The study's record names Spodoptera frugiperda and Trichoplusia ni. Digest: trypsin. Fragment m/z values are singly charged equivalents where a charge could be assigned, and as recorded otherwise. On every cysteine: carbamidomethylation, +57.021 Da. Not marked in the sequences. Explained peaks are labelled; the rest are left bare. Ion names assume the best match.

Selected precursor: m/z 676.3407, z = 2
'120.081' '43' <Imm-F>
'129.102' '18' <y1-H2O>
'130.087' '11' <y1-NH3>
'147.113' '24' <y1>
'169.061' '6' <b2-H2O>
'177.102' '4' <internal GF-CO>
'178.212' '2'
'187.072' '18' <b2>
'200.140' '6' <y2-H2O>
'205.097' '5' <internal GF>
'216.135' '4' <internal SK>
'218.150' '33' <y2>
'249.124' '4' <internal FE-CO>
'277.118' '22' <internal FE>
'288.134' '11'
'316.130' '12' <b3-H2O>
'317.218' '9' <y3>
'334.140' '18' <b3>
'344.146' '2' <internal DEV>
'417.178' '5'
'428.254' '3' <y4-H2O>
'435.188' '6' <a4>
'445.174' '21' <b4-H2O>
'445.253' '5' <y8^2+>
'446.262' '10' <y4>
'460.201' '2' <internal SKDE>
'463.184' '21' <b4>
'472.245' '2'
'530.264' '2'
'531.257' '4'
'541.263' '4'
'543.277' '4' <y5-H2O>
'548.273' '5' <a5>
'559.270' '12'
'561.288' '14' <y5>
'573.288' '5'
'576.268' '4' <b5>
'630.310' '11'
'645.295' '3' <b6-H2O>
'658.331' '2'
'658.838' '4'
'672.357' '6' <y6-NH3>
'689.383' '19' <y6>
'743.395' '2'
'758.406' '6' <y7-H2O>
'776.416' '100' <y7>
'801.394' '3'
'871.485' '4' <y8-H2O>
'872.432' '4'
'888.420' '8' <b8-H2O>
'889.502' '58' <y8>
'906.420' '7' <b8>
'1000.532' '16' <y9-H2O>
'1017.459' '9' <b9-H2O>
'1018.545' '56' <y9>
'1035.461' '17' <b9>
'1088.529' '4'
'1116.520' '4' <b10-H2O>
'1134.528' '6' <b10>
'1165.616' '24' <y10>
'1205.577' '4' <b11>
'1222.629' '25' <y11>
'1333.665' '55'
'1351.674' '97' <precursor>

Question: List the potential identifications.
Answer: EGFEISKDEVAK
Probability correct: 99%

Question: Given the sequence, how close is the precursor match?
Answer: The expected m/z is 676.3406, making the error +0.1 ppm.

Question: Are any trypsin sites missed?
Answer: Missed cleavage count: 1; located after K7.